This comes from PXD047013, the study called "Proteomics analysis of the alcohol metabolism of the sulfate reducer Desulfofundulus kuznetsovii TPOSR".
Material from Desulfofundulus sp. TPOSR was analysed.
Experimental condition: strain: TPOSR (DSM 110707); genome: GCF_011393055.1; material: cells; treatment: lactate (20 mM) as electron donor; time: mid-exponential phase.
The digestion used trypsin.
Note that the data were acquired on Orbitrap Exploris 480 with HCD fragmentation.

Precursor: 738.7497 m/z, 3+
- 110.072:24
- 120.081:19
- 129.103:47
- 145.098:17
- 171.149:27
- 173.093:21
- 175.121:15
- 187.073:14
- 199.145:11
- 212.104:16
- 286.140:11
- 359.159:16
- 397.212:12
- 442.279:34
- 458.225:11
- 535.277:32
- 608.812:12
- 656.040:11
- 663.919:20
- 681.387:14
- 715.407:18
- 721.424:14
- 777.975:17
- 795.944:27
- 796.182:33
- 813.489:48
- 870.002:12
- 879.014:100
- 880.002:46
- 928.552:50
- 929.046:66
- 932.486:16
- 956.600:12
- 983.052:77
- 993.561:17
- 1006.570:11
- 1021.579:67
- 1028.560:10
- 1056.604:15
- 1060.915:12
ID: ATGEVMAIDRTLEGALLKAVR
Confidence: 0.90
Mods: none
Chemical formula: C95H168N28O30S
Calculated mass: 2213.2202 Da
Error: +3.2 ppm
Explained intensity: 51%
Backbone bonds with an ion: 9 of 20
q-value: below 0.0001
Neutral mass: 2213.227 Da
Residues the ladder does not order: A1-T2, G3-E4, R10-L12, E13-V20
Assignments: 175.121 -> y1 +R; 956.600 -> y9; 663.919 -> y12(2+) +RTL; 721.424 -> y13(2+) +D; 777.975 -> y14(2+) +I; 813.489 -> y15(2+) +A; 879.014 -> y16(2+) +M; 928.552 -> y17(2+) +V; 1021.579 -> y19(2+) +GE; 681.387 -> y19(3+); 173.093 -> b2 +AT; 359.159 -> b4 +GE; 458.225 -> b5 +V; 870.002 -> y16-18(2+); 212.104 -> b3-18; 145.098 -> a2; 187.073 -> int(GE); 286.140 -> int(GEV); 929.046 -> y17(2+) M+1